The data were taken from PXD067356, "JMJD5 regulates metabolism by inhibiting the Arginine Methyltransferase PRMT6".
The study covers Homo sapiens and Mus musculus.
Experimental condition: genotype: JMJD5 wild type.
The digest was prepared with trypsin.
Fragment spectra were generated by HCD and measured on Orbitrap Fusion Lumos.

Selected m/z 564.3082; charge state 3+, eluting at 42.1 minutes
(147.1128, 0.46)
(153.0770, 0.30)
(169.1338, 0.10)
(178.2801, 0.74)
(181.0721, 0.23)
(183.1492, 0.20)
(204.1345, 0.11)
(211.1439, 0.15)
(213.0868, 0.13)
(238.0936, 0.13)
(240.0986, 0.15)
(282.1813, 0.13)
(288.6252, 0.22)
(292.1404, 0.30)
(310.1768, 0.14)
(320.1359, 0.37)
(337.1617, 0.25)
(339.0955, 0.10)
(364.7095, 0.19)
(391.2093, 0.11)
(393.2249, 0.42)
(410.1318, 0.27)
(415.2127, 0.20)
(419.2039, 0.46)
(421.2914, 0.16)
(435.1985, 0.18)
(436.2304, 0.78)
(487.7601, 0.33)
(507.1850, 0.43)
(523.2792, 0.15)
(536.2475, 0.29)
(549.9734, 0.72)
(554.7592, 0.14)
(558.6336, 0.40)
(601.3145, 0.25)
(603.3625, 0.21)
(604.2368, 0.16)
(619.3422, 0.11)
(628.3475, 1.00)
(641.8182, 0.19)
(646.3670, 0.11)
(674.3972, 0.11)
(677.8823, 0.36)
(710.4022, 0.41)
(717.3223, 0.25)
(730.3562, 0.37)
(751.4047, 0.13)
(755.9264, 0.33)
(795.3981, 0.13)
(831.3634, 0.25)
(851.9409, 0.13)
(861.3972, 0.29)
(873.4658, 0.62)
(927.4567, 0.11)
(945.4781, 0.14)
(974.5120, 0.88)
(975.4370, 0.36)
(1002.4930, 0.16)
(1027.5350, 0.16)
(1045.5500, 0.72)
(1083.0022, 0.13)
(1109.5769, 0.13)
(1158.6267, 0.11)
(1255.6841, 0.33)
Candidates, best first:
1. (+43.01)-HGVVPLATYMRIYK | very likely, 90%
Mods: carbamylation on the N-terminus | Share of listed intensity explained: 49% | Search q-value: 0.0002 | Observed mass: 1689.903 Da
Fragment annotation: 147.11 y1 +K, 310.18 y2 +Y, 710.40 y5 +MRI, 873.47 y6 +Y, 974.51 y7 +T, 487.76 y7^2, 1045.55 y8 +A, 523.28 y8^2, 1158.63 y9 +L, 1255.68 y10 +P, 628.35 y10^2, 677.88 y11^2 +V, 755.93 y13^2 +GV, 181.07 b1 +(+43.01)-H, 238.09 b2 +G, 337.16 b3 +V, 436.23 b4 +V, 646.37 b6 +PL, 1027.54 y8-H2O, 619.34 y10-H2O^2, 153.08 a1, 558.63 p-NH3^3, 183.15 internal PL-CO, 211.14 internal PL, 282.18 internal PLA